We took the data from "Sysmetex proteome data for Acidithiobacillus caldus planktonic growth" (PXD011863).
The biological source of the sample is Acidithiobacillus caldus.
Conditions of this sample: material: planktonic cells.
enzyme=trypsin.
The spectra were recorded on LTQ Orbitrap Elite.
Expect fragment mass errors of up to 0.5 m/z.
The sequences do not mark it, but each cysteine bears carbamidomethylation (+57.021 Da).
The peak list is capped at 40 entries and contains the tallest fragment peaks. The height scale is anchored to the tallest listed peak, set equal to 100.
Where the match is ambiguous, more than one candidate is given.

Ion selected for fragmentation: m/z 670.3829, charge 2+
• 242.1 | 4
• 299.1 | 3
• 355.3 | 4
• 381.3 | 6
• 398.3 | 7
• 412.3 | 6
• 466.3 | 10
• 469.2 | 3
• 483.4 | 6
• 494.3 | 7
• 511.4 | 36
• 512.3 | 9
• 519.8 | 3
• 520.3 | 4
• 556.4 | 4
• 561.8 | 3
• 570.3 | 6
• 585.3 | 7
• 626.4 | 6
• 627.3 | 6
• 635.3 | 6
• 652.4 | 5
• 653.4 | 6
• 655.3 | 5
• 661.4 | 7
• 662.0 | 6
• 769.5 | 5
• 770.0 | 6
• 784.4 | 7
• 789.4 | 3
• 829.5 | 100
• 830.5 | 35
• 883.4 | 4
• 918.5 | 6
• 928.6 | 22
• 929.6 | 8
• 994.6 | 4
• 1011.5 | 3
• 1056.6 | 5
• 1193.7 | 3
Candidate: LGLQVPDSALAQK, 0.99
Elemental formula: C59H102N16O19
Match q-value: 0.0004
Observed mass: 1338.751 Da
Residues whose order the peaks leave open: L1-G2, P6-L10, A11-Q12
Explained peaks:
m/z 829.5: y8
m/z 511.4: b5
m/z 830.5: y8 isotope
m/z 928.6: y9
m/z 929.6: y9 isotope
m/z 585.3: y11(2+)
m/z 494.3: b5-NH3
m/z 661.4: parent-H2O(2+)
m/z 483.4: a5
m/z 412.3: b4
m/z 1056.6: y10
m/z 994.6: b10
m/z 1193.7: b12